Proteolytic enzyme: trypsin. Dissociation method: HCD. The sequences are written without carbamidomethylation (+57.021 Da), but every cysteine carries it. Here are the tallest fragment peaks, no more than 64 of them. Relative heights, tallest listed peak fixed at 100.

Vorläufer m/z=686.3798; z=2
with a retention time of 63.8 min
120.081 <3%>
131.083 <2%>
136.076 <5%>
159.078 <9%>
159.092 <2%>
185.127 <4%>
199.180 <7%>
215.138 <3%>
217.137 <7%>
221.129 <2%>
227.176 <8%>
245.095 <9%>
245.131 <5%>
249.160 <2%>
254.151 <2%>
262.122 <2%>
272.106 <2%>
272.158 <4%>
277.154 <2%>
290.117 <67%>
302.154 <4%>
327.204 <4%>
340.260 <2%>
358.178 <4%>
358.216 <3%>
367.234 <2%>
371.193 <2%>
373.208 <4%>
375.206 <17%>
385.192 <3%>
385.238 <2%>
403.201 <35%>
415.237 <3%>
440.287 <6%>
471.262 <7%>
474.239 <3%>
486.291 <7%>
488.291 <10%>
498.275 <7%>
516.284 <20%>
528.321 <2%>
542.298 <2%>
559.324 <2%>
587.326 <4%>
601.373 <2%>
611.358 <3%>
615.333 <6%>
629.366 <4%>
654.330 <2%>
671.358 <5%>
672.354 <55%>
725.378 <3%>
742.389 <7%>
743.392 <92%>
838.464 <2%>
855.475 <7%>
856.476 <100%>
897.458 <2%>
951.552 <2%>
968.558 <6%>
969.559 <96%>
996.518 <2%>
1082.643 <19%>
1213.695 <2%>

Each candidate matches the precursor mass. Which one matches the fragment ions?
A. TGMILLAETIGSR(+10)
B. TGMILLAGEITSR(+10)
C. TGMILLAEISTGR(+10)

B
How many b and y ions does each candidate match? 13 for A, 15 for B and 12 for C.

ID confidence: near certain, 99%
Fragment annotation:
ion	m/z
a2	131.083
b2	159.078
y1	185.127
IL-CO internal	199.180
IT internal	215.138
MI-CO internal	217.137
IL internal	227.176
MI internal	245.131
y2-H2O	254.151
a3	262.122
b3-H2O	272.106
y2	272.158
b3	290.117
GMI internal	302.154
ILL internal	340.260
MIL internal	358.216
LAGE internal	371.193
y3	373.208
a4	375.206
b4-H2O	385.192
b4	403.201
GMIL internal	415.237
y4	486.291
a5	488.291
b5-H2O	498.275
b5	516.284
a6	601.373
b6-H2O	611.358
y5	615.333
b6	629.366
y6	672.354
y7-H2O	725.378
y7	743.392
y8-H2O	838.464
y8	856.476
y9-H2O	951.552
y9	969.559
y10	1082.643